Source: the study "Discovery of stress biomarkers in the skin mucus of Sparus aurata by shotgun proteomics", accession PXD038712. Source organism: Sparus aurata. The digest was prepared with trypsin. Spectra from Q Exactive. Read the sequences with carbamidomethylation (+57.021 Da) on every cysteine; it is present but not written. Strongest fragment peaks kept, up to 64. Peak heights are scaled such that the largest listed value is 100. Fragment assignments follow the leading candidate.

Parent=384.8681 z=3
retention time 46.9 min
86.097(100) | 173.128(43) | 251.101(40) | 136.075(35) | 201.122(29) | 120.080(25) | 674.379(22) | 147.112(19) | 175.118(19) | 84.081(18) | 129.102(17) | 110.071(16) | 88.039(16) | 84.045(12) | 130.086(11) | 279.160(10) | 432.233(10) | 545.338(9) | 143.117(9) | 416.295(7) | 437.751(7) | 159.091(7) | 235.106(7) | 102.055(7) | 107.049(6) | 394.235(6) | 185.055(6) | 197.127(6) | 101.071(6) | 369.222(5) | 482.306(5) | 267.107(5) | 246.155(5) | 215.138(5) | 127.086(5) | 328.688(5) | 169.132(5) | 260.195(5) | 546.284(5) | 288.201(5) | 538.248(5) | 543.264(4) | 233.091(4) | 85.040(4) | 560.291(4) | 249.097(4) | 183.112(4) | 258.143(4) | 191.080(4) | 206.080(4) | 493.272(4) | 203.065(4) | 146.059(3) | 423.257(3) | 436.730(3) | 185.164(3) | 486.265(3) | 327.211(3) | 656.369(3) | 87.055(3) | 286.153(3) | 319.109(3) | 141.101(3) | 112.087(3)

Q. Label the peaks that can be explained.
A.
84.045  imm. E-H2O
84.081  imm. K-NH3
86.097  imm. L/I
88.039  a1
102.055  imm. E
112.087  imm. R-NH3
129.102  y1-H2O
130.086  y1-NH3
136.075  imm. Y
147.112  y1
173.128  internal-SL-CO
183.112  internal-SL-H2O
201.122  internal-SL
251.101  a2
328.688  y5-H2O(2+)
394.235  y6(2+)
416.295  y3
437.751  y7(2+)
545.338  y4
656.369  y5-H2O
674.379  y5

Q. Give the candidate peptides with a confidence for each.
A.
  DYSLEEIRK: 0.98

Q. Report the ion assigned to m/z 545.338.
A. Peak at m/z 545.338, assigned y4: the last 4 residues (EIRK), charge 1+.

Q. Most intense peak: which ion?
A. For m/z 86.097, the assignment is imm. L/I: the immonium ion of leucine or isoleucine.

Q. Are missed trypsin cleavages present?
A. It contains 1, located after R8.

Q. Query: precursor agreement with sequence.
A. Taking 384.8680 as the calculated m/z, the error equals +0.2 ppm.